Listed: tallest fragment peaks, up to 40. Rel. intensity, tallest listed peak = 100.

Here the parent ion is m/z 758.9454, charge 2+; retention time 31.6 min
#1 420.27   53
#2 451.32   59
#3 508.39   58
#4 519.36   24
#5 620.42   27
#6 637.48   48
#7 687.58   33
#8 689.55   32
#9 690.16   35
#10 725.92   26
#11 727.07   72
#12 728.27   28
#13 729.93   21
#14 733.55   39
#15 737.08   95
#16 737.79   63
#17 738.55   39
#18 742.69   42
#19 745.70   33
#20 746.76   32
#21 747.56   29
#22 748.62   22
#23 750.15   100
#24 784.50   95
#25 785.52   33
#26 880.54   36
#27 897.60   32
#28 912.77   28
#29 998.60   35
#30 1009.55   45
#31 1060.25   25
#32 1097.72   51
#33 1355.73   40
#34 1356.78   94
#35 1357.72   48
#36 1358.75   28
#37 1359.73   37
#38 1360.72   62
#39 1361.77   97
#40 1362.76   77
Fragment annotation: 451.32 = y1 +K[TMTpro] | 508.39 = y2 +G | 637.48 = y3 +E | 784.50 = y4 +F | 897.60 = y5 +L | 998.60 = y6 +T | 1097.72 = y7 +V | 420.27 = b1 +[TMTpro]-D | 519.36 = b2 +V | 620.42 = b3 +T | 733.55 = b4 +L | 880.54 = b5 +F | 1009.55 = b6 +E | 750.15 = prec-H2O^2 | 785.52 = y4 isotope
Peptide candidates: {"[TMTpro]-DVTLFEGK[TMTpro]": 0.99}
Chemical formula: C57[13C]14H115N11[15N]4O20
Theoretical neutral mass: 1515.8794 Da
Matched intensity: 39%
Order not fixed by the main ion series: none

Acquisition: The biological source of the sample is Homo sapiens. Sample details: strain: HEK293T; material: cultured cells; extract: AHA-labelled newly synthesized proteins, streptavidin enrichment. Enzyme: trypsin. The measurements used Orbitrap Fusion Lumos as the mass spectrometer and CID for fragmentation. Low-resolution MS/MS; allow 0.5 m/z on fragment masses.